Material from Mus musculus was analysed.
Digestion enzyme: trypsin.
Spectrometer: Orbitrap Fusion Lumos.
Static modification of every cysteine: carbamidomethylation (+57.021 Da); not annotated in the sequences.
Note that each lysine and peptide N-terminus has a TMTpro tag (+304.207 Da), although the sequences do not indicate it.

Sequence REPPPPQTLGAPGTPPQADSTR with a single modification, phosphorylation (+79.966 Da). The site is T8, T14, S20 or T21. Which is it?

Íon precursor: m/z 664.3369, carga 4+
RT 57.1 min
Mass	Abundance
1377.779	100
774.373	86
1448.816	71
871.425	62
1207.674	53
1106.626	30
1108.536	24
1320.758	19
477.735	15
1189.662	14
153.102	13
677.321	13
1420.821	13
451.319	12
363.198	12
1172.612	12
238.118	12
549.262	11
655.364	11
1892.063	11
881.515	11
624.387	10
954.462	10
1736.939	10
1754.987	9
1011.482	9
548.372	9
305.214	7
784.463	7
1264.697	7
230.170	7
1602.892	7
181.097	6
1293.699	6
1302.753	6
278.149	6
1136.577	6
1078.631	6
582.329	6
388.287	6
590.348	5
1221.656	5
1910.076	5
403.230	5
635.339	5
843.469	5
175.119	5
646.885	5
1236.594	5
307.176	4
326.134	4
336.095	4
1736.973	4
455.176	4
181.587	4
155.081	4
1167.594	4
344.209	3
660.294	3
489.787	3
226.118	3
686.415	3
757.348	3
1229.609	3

There is a fit between b8 at 1207.674, b10 at 1377.779 and b11 at 1448.816 and T14, and none between b8 at 1207.674, b10 at 1377.779 and b11 at 1448.816 and T8. For y6 at 677.321, y7 at 774.373 and y8 at 871.425, T14 gives a match and placement on S20 gives none. Agreement with y6 at 677.321, y7 at 774.373 and y8 at 871.425 is found for T14 but not for T21. The modified site is T14, giving REPPPPQTLGAPGT(ph)PPQADSTR.

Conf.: 99%
Ions assigned: [(175.119, "y1"), (363.198, "y3"), (549.262, "y5"), (677.321, "y6"), (774.373, "y7"), (871.425, "y8"), (344.209, "b3++"), (784.463, "b4"), (881.515, "b5"), (489.787, "b6++"), (1106.626, "b7"), (1207.674, "b8"), (1320.758, "b9"), (1377.779, "b10"), (1448.816, "b11"), (1602.892, "b13"), (660.294, "y6-NH3"), (757.348, "y7-NH3"), (954.462, "y9-H3PO4"), (477.735, "y9-H3PO4++"), (1011.482, "y10-H3PO4"), (1108.536, "y11-H3PO4"), (1236.594, "y13-H3PO4"), (1189.662, "b8-H2O"), (1302.753, "b9-H2O"), (843.469, "b14-H3PO4++"), (1078.631, "a7"), (1420.821, "a11"), (155.081, "internal-PG"), (226.118, "internal-PQ"), (336.095, "internal-PGT(ph)"), (305.214, "intact tag")]